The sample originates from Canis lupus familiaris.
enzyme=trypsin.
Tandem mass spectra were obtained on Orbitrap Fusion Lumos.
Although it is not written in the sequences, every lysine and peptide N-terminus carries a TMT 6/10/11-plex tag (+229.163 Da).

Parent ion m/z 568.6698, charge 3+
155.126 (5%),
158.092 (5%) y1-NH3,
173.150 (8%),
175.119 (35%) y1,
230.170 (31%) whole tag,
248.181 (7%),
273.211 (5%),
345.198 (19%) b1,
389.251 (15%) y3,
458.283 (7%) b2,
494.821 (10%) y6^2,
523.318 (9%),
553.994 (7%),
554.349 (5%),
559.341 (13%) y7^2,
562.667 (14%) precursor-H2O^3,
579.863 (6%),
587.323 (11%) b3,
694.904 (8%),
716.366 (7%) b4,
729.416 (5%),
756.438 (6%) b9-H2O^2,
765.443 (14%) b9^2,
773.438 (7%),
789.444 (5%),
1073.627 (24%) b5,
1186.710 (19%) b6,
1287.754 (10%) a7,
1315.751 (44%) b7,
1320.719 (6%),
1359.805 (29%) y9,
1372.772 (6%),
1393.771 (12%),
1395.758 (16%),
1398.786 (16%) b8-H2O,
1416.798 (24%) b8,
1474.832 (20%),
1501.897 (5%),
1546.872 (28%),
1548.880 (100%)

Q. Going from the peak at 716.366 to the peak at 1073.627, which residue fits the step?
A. A residue mass of 357.258, that of lysine (K) with a TMT 6/10/11-plex tag, matches the observed gap of 357.261.

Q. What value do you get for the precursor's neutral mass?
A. Multiplying (m/z − 1.00728) by 3 gives a neutral mass of 1702.988 Da.

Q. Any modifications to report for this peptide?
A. No modifications to list.

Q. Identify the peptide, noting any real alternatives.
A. DLEEKLETLR
Confidence: 99%